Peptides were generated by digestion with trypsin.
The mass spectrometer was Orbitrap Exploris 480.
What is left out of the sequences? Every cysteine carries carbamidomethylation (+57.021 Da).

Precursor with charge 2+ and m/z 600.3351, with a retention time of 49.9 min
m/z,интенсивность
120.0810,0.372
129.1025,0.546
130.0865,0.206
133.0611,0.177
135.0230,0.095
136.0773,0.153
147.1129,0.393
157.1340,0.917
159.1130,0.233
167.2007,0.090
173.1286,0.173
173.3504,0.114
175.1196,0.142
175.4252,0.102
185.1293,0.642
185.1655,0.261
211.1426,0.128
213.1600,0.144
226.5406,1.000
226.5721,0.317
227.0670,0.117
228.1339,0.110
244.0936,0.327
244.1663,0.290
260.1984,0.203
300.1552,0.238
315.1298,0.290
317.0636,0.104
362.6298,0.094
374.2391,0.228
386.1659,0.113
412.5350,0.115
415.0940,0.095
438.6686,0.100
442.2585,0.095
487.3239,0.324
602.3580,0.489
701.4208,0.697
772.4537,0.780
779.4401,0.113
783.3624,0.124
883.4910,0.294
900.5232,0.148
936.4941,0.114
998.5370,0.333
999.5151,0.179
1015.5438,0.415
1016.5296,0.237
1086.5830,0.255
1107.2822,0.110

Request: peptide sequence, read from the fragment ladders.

Precursor record: m/z 600.3351 | charge 2+ | neutral mass 1198.656 Da.

The y ions, taken from the C-terminus, build up from water plus a proton (19.018):
y1 147.1129: +128.0951 = K
y2 260.1984: +113.0855 = L/I
y3 374.2391: +114.0407 = N
y4 487.3239: +113.0848 = L/I
y5 602.3580: +115.0341 = D
y6 701.4208: +99.0628 = V
y7 772.4537: +71.0329 = A
y8 900.5232: +128.0695 = Q
y9 1015.5438: +115.0206 = D
y10 1086.5830: +71.0392 = A
Subtracting the last y ion from MH+: 113.08 = L/I

Here is the b series, read from the N-terminus and starting from a proton (1.007):
b2 185.1293: +184.1220 = perhaps A + L/I (order unknown)
b3 300.1552: +115.0259 = D

This spectrum was matched to LADQAVDLNLK, which has a computed mass of 1198.656 Da. The masses do not tell L from I, so that choice is not read from the ladders.

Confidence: confident, 99%
Ions assigned:
129.1025  y1-18
130.0865  y1-17
147.1129  y1
157.1340  a2
185.1293  b2
228.1339  internal-LN
244.0936  internal-DQ
260.1984  y2
300.1552  b3
315.1298  internal-ADQ
374.2391  y3
386.1659  internal-ADQA
487.3239  y4
602.3580  y5
701.4208  y6
772.4537  y7
883.4910  y8-17
900.5232  y8
1015.5438  y9
1086.5830  y10